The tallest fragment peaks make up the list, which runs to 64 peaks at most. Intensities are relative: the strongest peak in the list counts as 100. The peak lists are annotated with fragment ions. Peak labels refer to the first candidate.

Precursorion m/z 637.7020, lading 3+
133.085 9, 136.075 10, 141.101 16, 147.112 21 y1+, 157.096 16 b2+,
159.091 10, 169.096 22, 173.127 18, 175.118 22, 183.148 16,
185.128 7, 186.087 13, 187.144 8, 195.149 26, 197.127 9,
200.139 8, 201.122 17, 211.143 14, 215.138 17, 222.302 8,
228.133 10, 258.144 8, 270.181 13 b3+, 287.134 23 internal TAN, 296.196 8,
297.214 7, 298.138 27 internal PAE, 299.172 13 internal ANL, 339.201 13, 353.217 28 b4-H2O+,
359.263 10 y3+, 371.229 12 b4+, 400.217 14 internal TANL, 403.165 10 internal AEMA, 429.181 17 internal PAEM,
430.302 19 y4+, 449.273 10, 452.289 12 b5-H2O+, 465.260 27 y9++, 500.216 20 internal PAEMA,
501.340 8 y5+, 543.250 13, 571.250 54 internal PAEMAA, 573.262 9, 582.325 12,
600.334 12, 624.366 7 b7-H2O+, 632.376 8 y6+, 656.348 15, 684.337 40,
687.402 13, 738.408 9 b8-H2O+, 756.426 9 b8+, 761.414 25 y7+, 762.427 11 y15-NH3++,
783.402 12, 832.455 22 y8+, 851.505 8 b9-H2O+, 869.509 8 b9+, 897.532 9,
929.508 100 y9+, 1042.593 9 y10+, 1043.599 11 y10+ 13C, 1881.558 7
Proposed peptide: GVITVTANLLPAEMAALVK
Probability correct: 99%
Modified residues: none
Formula: C86H151N21O25S
Monoisotopic mass: 1910.0911 Da
Precursor error: -3.6 ppm
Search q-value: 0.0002
Protein match: 4-hydroxy-tetrahydrodipicolinate synthase (dapA, A0A0K2G8B5)
Species: Nitrospira moscoviensis
Measured neutral mass: 1910.084 Da
Order not shown by the fragments: G1-V2, V5-N8, L17-V18

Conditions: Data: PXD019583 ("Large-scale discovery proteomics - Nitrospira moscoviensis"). Taxonomy: Nitrospira moscoviensis. Sample conditions: run type: fraction series; strain: M-1; genome: NZ_CP011801.1; material: cells; medium: NOB mineral salts medium with nitrite; setting: membrane bioreactor, steady state; extract: soluble protein fraction, high pH reversed-phase fractionated; fraction: high pH fraction 7. Protease used: trypsin. These spectra were measured on Q Exactive.